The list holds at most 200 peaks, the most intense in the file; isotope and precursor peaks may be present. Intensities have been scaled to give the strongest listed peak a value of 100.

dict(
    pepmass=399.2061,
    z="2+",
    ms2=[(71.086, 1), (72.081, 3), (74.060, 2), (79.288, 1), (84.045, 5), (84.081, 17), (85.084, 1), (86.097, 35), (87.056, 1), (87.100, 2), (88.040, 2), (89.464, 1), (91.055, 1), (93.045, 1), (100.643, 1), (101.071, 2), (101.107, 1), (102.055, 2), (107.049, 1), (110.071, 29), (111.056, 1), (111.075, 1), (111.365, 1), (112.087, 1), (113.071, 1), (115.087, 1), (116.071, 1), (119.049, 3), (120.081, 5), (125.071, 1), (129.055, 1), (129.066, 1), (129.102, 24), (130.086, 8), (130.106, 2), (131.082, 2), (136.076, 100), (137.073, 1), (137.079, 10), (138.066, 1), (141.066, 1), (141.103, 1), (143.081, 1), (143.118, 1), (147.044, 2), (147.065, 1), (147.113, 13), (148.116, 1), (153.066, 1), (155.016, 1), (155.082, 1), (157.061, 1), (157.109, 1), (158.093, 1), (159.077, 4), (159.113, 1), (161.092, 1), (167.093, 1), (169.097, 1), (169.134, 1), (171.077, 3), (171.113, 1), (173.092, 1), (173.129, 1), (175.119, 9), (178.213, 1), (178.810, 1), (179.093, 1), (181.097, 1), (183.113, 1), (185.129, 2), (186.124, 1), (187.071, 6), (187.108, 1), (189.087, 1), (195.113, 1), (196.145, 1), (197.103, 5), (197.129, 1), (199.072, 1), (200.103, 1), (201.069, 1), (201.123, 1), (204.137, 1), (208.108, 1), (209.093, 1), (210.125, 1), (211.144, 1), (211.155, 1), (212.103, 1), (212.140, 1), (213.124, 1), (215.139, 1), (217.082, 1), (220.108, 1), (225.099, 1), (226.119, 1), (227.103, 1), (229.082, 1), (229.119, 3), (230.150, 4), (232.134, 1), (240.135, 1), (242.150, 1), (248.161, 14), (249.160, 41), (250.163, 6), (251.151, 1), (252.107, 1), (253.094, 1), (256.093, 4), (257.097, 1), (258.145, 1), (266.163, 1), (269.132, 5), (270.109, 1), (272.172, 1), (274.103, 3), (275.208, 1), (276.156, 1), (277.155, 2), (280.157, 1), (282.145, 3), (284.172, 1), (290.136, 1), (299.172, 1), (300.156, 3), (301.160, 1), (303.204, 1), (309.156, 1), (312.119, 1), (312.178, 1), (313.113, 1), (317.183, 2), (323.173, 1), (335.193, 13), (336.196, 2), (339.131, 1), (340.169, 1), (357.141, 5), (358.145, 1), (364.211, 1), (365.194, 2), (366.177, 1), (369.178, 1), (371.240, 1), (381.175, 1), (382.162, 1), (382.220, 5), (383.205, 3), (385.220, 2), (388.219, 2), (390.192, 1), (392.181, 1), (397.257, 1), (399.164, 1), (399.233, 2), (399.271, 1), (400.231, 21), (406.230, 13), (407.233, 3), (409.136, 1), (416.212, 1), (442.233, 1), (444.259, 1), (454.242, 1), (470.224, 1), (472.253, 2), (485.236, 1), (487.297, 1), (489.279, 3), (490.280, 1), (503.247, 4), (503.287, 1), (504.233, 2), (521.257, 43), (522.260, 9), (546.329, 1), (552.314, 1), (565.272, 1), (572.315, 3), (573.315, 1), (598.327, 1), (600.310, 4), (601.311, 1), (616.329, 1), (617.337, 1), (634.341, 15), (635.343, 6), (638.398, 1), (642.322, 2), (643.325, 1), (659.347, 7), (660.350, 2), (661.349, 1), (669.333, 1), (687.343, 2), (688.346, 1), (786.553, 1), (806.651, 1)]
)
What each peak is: y1 +K 147.113; y2 +T 248.161; y3 +S 335.193; y4 +A 406.230; y5 +N(+0.98) 521.257; y6 +I 634.341; b2 +YI 277.155; b3 +N(+0.98) 392.181; y1-H2O 129.102; y1-NH3 130.086; y2-H2O 230.150; y3-H2O 317.183; y4-H2O 388.219; y5-H2O 503.247; y5-NH3 504.233; y6-H2O 616.329; a2 249.160; int. AS-CO 131.082; int. AS-H2O 141.066; int. AS 159.077; int. ST-CO 161.092; int. ST-H2O 171.077; int. N(+0.98)A 187.071; int. ST 189.087; int. IN(+0.98)-CO 201.123; int. IN(+0.98) 229.119; int. N(+0.98)AS-H2O 256.093; int. N(+0.98)AS 274.103; int. IN(+0.98)A 300.156; Imm-T 74.060; Imm-K-NH3 84.081; Imm-L/I 86.097; Imm-K 101.107; Imm-Y 136.076; Imm-K-NH3 13C 85.084; Imm-L/I 13C 87.100; y1-H2O 13C 130.106; Imm-Y 13C 137.079; y1 13C 148.116; a2 13C 250.163; int. N(+0.98)AS-H2O 13C 257.097; int. IN(+0.98)A 13C 301.160; y3 13C 336.196; y4 13C 407.233; y5 13C 522.260; y6-H2O 13C 617.337; y6 13C 635.343
Sequence: YIN(+0.98)ASTK
Assignment confidence: 0.99
Molecular formula: C35H56N8O13
Explained intensity: 64%
Backbone bonds with an ion: 6 of 6
Observed mass: 796.398 Da

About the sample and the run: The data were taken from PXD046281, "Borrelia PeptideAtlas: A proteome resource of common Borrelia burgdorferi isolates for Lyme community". In terms of species, the sample is from Borreliella burgdorferi. Sample conditions: run type: fraction series; strain: B31-5A4; extract: total proteome, high pH reversed-phase fractionation; fraction: fraction 5.